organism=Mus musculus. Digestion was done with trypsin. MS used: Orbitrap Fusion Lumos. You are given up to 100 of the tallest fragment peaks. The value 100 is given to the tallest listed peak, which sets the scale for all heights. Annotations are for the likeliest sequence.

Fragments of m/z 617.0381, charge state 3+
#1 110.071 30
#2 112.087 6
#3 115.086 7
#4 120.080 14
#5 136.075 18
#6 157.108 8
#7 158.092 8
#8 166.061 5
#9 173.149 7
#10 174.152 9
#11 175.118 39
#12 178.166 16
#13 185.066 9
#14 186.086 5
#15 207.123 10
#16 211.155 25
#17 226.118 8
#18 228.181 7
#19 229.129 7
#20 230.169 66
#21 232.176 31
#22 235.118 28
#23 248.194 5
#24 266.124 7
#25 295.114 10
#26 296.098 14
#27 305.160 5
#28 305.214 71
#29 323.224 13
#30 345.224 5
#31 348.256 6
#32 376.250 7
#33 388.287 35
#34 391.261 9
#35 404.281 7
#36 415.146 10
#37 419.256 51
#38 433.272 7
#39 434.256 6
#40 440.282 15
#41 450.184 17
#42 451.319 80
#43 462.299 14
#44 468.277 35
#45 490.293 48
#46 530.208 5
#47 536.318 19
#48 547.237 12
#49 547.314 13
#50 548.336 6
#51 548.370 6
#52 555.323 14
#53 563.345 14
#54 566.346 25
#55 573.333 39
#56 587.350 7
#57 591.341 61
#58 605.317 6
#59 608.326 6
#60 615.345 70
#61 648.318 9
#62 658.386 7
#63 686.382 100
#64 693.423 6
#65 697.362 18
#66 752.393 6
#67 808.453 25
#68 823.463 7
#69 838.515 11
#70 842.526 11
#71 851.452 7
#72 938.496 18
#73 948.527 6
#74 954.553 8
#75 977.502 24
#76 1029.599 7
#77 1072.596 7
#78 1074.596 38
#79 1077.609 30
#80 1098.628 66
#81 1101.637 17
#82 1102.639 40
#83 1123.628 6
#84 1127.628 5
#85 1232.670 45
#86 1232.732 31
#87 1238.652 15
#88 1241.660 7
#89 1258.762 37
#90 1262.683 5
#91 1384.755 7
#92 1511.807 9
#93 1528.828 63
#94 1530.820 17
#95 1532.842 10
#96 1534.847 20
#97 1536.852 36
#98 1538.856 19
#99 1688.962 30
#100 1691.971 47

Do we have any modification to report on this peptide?
Yes, the peptide carries a TMTpro tag on the N-terminus, a TMTpro tag on K6 and a TMTpro tag on K8.

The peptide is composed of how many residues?
The peptide is 8 residues long.

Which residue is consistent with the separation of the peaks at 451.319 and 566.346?
Taking the difference yields 115.027, in agreement with aspartate (D), residue mass 115.027.

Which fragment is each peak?
136.08 is imm(Y), 305.21 is cleaved tag, 391.26 is a1, 419.26 is b1, 451.32 is y1, 462.30 is a2, 490.29 is b2, 548.34 is y2-H2O, 563.35 is a3, 566.35 is y2, 573.33 is b3-H2O, 591.34 is b3, 693.42 is int PYK[+304.2071], 808.45 is int PYK[+304.2071]D, 823.46 is a5, 851.45 is b5, 1258.76 is y5

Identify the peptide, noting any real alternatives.
[+304.2071]-NATPYK[+304.2071]DK[+304.2071] - secure

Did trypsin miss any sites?
1, on the C-terminal side of K6.

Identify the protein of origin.
Delta(14)-sterol reductase LBR (Lbr, Q3U9G9), residues 152 to 159.

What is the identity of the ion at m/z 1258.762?
m/z 1258.762, ion y5, the last 5 residues (PYKDK), charge 1+.